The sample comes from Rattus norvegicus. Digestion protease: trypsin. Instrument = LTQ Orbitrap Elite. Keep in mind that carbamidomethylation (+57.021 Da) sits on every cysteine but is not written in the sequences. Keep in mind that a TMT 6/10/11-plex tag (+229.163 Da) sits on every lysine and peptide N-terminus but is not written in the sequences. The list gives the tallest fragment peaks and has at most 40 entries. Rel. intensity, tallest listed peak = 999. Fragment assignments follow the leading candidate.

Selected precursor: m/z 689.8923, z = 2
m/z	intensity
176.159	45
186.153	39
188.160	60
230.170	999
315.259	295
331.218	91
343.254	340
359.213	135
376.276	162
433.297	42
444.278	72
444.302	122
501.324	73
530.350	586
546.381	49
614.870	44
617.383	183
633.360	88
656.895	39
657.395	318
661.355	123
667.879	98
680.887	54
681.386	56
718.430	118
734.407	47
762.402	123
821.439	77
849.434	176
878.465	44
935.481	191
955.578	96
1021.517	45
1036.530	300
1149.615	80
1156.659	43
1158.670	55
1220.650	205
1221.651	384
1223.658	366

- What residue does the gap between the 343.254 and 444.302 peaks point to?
  Delta = 101.048; match: threonine (T) (residue mass 101.048).

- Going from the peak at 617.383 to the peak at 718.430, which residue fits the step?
  The gap comes to 101.047. The residue that fits is threonine (T), residue mass 101.048.

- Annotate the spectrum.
  376.276 → y1 +K
433.297 → y2 +G
530.350 → y3 +P
617.383 → y4 +S
718.430 → y5 +T
878.465 → y6 +C
935.481 → y7 +G
1036.530 → y8 +T
343.254 → b1 +I
444.302 → b2 +T
501.324 → b3 +G
661.355 → b4 +C
762.402 → b5 +T
849.434 → b6 +S
315.259 → a1
633.360 → a4
734.407 → a5
821.439 → a6
680.887 → precursor-H2O 2+
230.170 → intact tag
681.386 → precursor-H2O 2+ isotope

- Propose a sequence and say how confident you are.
  ITGCTSPGK 99%

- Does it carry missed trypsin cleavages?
  There are none.

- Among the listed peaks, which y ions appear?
  y1, y2, y3, y4, y5, y6, y7 and y8.